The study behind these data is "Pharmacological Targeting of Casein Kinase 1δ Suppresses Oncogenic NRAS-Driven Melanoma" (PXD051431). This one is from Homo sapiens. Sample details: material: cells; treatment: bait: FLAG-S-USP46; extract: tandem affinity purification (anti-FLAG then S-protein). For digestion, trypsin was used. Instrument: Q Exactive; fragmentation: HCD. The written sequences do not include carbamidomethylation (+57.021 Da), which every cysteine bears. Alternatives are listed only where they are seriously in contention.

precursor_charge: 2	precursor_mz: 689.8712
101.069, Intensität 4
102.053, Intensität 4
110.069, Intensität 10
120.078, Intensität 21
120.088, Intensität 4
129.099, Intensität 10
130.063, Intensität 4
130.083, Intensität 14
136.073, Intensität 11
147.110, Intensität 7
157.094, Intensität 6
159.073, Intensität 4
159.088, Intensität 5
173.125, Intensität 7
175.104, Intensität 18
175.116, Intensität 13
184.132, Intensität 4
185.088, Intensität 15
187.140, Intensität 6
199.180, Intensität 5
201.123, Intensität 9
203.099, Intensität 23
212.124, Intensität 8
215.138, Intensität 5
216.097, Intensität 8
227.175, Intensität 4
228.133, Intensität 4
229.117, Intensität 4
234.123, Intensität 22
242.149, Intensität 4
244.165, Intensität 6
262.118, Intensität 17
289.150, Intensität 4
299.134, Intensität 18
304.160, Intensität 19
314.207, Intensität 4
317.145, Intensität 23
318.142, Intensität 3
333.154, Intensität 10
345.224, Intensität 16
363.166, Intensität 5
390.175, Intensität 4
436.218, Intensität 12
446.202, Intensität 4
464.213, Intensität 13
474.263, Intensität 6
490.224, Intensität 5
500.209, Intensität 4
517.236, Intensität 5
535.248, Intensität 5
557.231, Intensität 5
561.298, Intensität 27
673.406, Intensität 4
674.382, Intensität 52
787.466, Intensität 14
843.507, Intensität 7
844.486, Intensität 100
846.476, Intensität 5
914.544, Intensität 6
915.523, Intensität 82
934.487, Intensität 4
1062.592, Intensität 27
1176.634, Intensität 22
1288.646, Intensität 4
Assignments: {"Imm-F": 120.08, "y1": 175.12, "internal IL-CO": 199.18, "internal LS": 201.12, "internal TN": 216.10, "internal IL": 227.18, "internal NF-CO": 234.12, "internal AGI": 242.15, "internal NF": 262.12, "a3": 289.15, "b3-H2O": 299.13, "internal ILS": 314.21, "b3": 317.15, "internal NFA": 333.15, "y3": 345.22, "internal TNF": 363.17, "internal NFAG": 390.18, "a4": 436.22, "b4-H2O": 446.20, "b4": 464.21, "y4": 474.26, "b5-H2O": 517.24, "b5": 535.25, "y5": 561.30, "y6": 674.38, "y7": 787.47, "y8": 844.49, "y9": 915.52, "y10": 1062.59, "y11": 1176.63}
Possible sequences:
- TTNFAGILSQ(deam)GLR (99%)
Mods: deamidation on Q10
Formula: C60H99N17O20
Theoretical neutral mass: 1377.7252 Da
Error: +1.9 ppm
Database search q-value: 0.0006
Taxon: Homo sapiens
Residues the ladder does not order: G11-L12